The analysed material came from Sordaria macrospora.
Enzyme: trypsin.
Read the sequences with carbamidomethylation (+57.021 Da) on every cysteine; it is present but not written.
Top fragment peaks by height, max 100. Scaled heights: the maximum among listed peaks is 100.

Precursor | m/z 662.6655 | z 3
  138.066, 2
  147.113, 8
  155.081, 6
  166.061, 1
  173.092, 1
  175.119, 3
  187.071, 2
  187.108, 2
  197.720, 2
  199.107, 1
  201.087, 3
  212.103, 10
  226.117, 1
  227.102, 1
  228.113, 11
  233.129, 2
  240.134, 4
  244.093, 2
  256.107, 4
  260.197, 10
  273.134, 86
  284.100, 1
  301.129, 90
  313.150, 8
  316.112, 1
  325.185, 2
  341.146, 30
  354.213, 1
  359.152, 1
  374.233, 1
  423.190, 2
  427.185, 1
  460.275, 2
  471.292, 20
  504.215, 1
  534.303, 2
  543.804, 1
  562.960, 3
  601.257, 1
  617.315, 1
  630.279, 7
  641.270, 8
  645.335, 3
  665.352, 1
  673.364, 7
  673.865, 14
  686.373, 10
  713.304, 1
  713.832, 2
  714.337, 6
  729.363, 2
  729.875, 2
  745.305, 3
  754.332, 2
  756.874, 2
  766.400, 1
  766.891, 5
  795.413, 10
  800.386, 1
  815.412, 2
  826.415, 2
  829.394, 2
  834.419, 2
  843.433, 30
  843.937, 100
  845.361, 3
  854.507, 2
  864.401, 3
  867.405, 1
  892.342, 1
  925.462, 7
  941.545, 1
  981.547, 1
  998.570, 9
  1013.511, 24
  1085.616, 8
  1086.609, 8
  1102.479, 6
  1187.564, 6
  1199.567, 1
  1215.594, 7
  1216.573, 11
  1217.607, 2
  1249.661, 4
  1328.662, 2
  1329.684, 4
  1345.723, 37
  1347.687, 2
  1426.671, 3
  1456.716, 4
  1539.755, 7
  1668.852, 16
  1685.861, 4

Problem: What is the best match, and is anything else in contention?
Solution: {"HYPGGEPYSGSNRIPNIK": "99%"}

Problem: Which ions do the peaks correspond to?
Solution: y1 (147.113), PG internal (155.081), GE internal (187.071), EP-CO internal (199.107), PN internal (212.103), EP internal (227.102), GGE internal (244.093), y2 (260.197), a2 (273.134), b2 (301.129), IPN internal (325.185), PGGE internal (341.146), y4 (471.292), y10-H2O^2 (534.303), PGGEPY internal (601.257), b6 (641.270), y12^2 (673.364), y13-NH3^2 (729.363), y14^2 (766.400), y16-H2O^2 (834.419), y16^2 (843.433), y8 (941.545), y9-NH3 (981.547), y9 (998.570), y10 (1085.616), y12 (1345.723), y16-NH3 (1668.852), y16 (1685.861)
Probable co-eluting peptide: VDKDGDVDM[Oxidation]AEADEKPTEPEAEIK/4 at m/z 662.55, with y4 (460.275), y6 (686.373), y7 (815.412), y9 (1013.511), y13 (1456.716)